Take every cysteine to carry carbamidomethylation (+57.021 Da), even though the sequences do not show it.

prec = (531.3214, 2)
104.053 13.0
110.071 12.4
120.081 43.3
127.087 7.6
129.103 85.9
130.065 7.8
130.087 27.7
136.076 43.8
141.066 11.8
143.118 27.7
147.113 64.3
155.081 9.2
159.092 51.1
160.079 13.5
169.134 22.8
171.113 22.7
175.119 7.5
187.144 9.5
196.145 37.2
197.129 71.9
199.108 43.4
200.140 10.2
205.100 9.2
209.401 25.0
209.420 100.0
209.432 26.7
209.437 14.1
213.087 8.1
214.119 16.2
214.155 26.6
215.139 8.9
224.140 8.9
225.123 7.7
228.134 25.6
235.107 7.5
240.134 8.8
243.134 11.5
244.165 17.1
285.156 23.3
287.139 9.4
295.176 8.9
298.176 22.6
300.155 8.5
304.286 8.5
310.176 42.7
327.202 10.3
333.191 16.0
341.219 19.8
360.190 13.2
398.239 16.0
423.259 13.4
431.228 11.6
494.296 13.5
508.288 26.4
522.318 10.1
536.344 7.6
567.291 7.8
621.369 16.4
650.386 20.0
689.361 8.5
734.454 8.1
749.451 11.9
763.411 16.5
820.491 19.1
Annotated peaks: y1 147.113; y2 310.176; y3 423.259; y4 536.344; y5 650.386; y6 749.451; y7 820.491; y1-H2O 129.103; y1-NH3 130.087; b2-H2O 224.140; b2-NH3 225.123; b3-H2O 295.176; b5-H2O 508.288; b6-H2O 621.369; b7-H2O 734.454; a2 214.155; prec-H2O++ 522.318; internal-AVN 285.156; internal-VNL 327.202; internal-NLL 341.219; internal-LAVN 398.239; immonium Y 136.076
Call: QLAVNLLYK 0.99
Elemental formula: C50H84N12O13
Calculated mass: 1060.6281 Da
Precursor mass error: +0.2 ppm
Intensity explained: 38%
Bonds covered: 7 of 8
Order not shown by the fragments: Q1-L2

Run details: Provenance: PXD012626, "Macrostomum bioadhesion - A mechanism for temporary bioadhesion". Sample from Macrostomum lignano. The sample: strain: DV1. Proteolytic enzyme: trypsin. Note that the data were acquired on Q Exactive with HCD fragmentation.